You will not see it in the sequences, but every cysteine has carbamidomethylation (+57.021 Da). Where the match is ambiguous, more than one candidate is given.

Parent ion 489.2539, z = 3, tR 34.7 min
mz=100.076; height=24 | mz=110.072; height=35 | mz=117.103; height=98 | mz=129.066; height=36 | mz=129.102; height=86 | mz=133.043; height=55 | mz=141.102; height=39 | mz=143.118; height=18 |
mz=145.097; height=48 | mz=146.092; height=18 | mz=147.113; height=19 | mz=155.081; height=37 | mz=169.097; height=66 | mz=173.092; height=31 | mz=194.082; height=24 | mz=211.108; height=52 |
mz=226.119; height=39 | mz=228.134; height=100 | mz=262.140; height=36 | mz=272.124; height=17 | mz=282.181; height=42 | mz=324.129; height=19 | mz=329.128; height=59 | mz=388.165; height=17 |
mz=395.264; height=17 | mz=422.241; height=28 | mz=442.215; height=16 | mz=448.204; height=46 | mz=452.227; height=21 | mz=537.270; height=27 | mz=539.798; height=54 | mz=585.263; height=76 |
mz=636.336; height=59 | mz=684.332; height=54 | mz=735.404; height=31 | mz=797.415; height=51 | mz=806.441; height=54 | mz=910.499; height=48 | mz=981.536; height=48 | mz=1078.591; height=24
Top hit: VQCPALIVHGEKD 99%
Modified residues: only the fixed ones
Elemental formula: C63H104N18O20S
Theoretical neutral mass: 1464.7395 Da
Error: +0.3 ppm
Share of listed intensity explained: 52%
Backbone bonds with an ion: 9 of 12
Organism: Homo sapiens
Observed mass: 1464.740 Da
Assigned peaks:
mz=100.076; height=24; assignment=? | mz=110.072; height=35; assignment=imm. H | mz=117.103; height=98; assignment=? | mz=129.066; height=36; assignment=? | mz=129.102; height=86; assignment=? | mz=133.043; height=55; assignment=imm. C(cam) | mz=141.102; height=39; assignment=? | mz=143.118; height=18; assignment=? |
mz=145.097; height=48; assignment=? | mz=146.092; height=18; assignment=? | mz=147.113; height=19; assignment=? | mz=155.081; height=37; assignment=? | mz=169.097; height=66; assignment=? | mz=173.092; height=31; assignment=? | mz=194.082; height=24; assignment=? | mz=211.108; height=52; assignment=b2-NH3 |
mz=226.119; height=39; assignment=? | mz=228.134; height=100; assignment=b2 | mz=262.140; height=36; assignment=y2 | mz=272.124; height=17; assignment=? | mz=282.181; height=42; assignment=int. PAL | mz=324.129; height=19; assignment=int. HGE | mz=329.128; height=59; assignment=int. CPA | mz=388.165; height=17; assignment=b3 |
mz=395.264; height=17; assignment=int. PALI | mz=422.241; height=28; assignment=? | mz=442.215; height=16; assignment=int. CPAL | mz=448.204; height=46; assignment=y4 | mz=452.227; height=21; assignment=int. HGEK | mz=537.270; height=27; assignment=? | mz=539.798; height=54; assignment=y10^2 | mz=585.263; height=76; assignment=y5 |
mz=636.336; height=59; assignment=? | mz=684.332; height=54; assignment=y6 | mz=735.404; height=31; assignment=? | mz=797.415; height=51; assignment=y7 | mz=806.441; height=54; assignment=? | mz=910.499; height=48; assignment=y8 | mz=981.536; height=48; assignment=y9 | mz=1078.591; height=24; assignment=y10
Further peaks fit a co-eluting peptide: ATAVVDGAFK [z=2] - y1 147.113, b2 173.092, y4 422.241, y5 537.270, y6 636.336, y7 735.404, y8 806.441

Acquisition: Organism of origin: Homo sapiens. Sample conditions: material: liver tissue; method: LC-MS/MS, Q Exactive HF. Fragmentation was done with HCD.